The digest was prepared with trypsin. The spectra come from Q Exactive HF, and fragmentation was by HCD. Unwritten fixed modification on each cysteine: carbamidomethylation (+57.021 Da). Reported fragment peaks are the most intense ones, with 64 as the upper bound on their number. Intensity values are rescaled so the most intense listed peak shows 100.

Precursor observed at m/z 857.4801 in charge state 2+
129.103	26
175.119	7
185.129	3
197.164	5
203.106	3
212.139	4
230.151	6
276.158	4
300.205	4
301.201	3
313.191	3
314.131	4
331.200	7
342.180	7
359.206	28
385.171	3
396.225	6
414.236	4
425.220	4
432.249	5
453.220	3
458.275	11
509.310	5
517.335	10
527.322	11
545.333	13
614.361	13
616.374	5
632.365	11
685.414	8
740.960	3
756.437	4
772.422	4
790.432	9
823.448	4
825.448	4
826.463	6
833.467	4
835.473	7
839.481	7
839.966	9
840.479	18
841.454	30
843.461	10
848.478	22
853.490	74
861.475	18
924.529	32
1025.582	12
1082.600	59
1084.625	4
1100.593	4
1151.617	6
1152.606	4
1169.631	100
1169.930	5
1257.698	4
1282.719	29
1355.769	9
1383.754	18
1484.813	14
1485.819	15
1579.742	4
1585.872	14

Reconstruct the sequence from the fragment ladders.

Since the precursor at m/z 857.4801 has charge 2+, its neutral mass is 1712.946 Da.

From the C-terminus, the y series, with water plus one proton (19.018) as its origin:
y1 175.119: +156.101 = R
y3 359.206: +184.087 = a gap consistent with P + S
y4 458.275: +99.069 = V
y ion 614.361: +156.086 = a gap consistent with R, or G + V
y ion 756.437: +142.076 = perhaps A + A
y ion 853.490: +97.053 = P
y ion 924.529: +71.039 = A
y ion 1025.582: +101.053 = T
y ion 1082.600: +57.018 = G
y ion 1169.631: +87.031 = S
y ion 1282.719: +113.088 = L/I
y ion 1383.754: +101.035 = T
y ion 1484.813: +101.059 = T
y ion 1585.872: +101.059 = T
From: last y ion; to: whole peptide (MH+); difference: 128.08 = K

b-ion series, N-terminus onward, starting at 1.007 (a proton):
b2 230.151: +229.144 = a gap consistent with K + T
b3 331.200: +101.049 = T
b4 432.249: +101.049 = T
b5 545.333: +113.084 = L/I
b6 632.365: +87.032 = S
b8 790.432: +158.067 = a gap consistent with A + S, or G + T
b9 861.475: +71.043 = A
b ion 1100.593: +239.118 = an open gap
b ion 1355.769: +255.176 = a gap consistent with R + V
From the final b ion to the whole peptide (MH+ minus water): 340.17 = an open gap

These steps get as far as KTTTLSGTAP<gap 142.076><gap 156.086>V<gap 184.087>R, leaving the gaps open. Read L as L or I.

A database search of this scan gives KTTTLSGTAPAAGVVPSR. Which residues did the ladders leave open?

142.076 Da is AA, whose residues add up to 142.074.
156.086 Da is GV, whose residues add up to 156.090.
184.087 Da is PS, whose residues add up to 184.085.
Whole peptide: calculated 1712.942 Da, measured 1712.946.

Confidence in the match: 99%
Fragment assignments: 1169.63: y13+, 853.49: y9+, 1082.60: y12+, 924.53: y10+, 1282.72: y14+, 359.21: y3+, 848.48: precursor-H2O++, 1383.75: y15+, 861.48: b9+, 1485.82: y16+ isotope, 1484.81: y16+, 1585.87: y17+, 545.33: b5+, 614.36: y6+, 1025.58: y11+, 632.37: b6+, 527.32: b5-H2O+, 458.28: y4+, 517.34: a5+, 843.46: b9-H2O+, 1355.77: b15+, 790.43: b8+, 175.12: y1+, 342.18: y3-NH3+, 835.47: y9-H2O+, 331.20: b3+, 396.23: int(PAAGV), 230.15: b2+, 1151.62: y13-H2O+, 432.25: b4+, 756.44: y8+, 1100.59: b12+, 772.42: b8-H2O+, 1152.61: y13-NH3+, 414.24: b4-H2O+, 212.14: b2-H2O+, 313.19: b3-H2O+, 203.11: int(TT)